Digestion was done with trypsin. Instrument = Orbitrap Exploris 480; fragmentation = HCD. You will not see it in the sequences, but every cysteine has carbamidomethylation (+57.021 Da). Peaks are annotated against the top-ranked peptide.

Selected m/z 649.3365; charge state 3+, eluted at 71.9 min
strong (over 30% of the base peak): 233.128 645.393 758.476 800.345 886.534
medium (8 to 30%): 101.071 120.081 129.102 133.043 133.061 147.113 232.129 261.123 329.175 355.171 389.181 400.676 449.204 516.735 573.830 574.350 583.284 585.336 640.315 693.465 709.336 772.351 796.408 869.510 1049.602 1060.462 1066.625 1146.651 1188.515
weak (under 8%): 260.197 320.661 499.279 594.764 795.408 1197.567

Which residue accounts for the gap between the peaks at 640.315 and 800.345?
Difference 160.030, in line with cysteine (C) with carbamidomethylation (residue mass 160.031).

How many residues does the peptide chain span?
It contains 17 residues.

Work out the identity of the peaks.
- 101.071: imm Q
- 129.102: y1-H2O
- 133.043: imm C(cam)
- 147.113: y1
- 233.128: int. PY-CO
- 260.197: y2
- 261.123: int. PY
- 320.661: b6++
- 389.181: int. PYQ
- 400.676: b7++
- 449.204: b8++
- 573.830: y10++
- 574.350: y5
- 594.764: b10++
- 640.315: b6
- 645.393: y6
- 758.476: y7
- 772.351: a7
- 800.345: b7
- 869.510: y8-NH3
- 886.534: y8
- 1049.602: y9
- 1060.462: b9
- 1146.651: y10
- 1188.515: b10

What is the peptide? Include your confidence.
1. RPNSQGCPYQIASQVLK [99%]

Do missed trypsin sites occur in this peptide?
No, none.

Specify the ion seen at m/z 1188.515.
Peak at m/z 1188.515, assigned b10: the first 10 residues (RPNSQGCPYQ), charge 1+.